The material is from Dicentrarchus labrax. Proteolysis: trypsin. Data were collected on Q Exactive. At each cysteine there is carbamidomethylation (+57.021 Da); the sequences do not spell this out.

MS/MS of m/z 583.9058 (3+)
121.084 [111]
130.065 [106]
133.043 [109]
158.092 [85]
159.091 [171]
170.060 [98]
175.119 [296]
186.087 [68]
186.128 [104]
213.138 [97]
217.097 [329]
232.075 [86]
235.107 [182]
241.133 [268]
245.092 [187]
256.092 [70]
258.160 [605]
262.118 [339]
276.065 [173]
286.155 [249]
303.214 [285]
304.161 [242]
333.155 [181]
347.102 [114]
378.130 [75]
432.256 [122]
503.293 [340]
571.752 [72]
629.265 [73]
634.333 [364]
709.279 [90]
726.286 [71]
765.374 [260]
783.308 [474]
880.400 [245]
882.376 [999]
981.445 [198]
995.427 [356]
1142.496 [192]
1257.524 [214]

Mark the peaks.
y1 +R 175.12; y2 +K 303.21; y3 +E 432.26; y4 +A 503.29; y5 +M 634.33; y6 +M 765.37; y7 +D 880.40; y8 +D 995.43; y9 +F 1142.50; y9^2 571.75; y10 +D 1257.52; y10^2 629.27; y11^2 +C 709.28; b2 +FN 262.12; b3 +A 333.16; y1-NH3 158.09; b2-NH3 245.09; int. NA 186.09; int. AC 232.08; int. CD 276.07; int. ACD 347.10; int. DFD 378.13; imm(C(cam)) 133.04

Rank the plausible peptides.
1. FNACDFDDMMAEKR (prob. 0.99)

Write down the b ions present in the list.
b2 and b3.

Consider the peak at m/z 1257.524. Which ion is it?
The signal at m/z 1257.524 is annotated y10: the last 10 residues (DFDDMMAEKR), charge 1+.